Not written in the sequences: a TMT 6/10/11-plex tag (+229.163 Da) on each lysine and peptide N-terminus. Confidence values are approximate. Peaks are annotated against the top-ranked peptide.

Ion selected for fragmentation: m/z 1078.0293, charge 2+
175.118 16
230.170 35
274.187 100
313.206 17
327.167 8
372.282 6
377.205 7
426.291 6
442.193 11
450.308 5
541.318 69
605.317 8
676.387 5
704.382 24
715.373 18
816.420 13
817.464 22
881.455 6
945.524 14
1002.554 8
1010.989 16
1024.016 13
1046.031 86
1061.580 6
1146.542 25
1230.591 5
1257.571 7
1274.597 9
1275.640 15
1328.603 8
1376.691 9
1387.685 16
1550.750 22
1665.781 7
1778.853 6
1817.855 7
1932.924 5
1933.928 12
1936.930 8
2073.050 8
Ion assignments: y1 +R (175.12); y2 +V (274.19); y6 (715.37); y7 +T (816.42); y11 (1146.54); y12 +Q (1274.60); y13 +L (1387.69); y14 +Y (1550.75); y16 +LD (1778.85); b1 +M[+15.9949] (377.21); b3 +LD (605.32); b5 +YL (881.46); b13 (1665.78); y12-17 (1257.57); b2-64 (426.29); b3-64 (541.32); b4-64 (704.38); b5-64 (817.46); b6-64 (945.52); b10-64 (1275.64); b11-64 (1376.69); parent-64^2 (1046.03); internal TPQ (327.17); internal PQTD (442.19); intact tag (230.17)
Sequences that fit:
  M[+15.9949]LDYLQGSGETPQTDVR [99%]
PTMs: oxidation on M1; Theoretical neutral mass: 2154.0466 Da; Mass error: -1.2 ppm; Matched intensity: 81%; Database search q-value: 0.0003; Taxon: Canis lupus

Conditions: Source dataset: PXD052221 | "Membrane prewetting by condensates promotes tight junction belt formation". The sample was prepared from Canis lupus familiaris. Sample details: strain: MDCK-II. The sample was digested using trypsin. These spectra were measured on Orbitrap Fusion Lumos.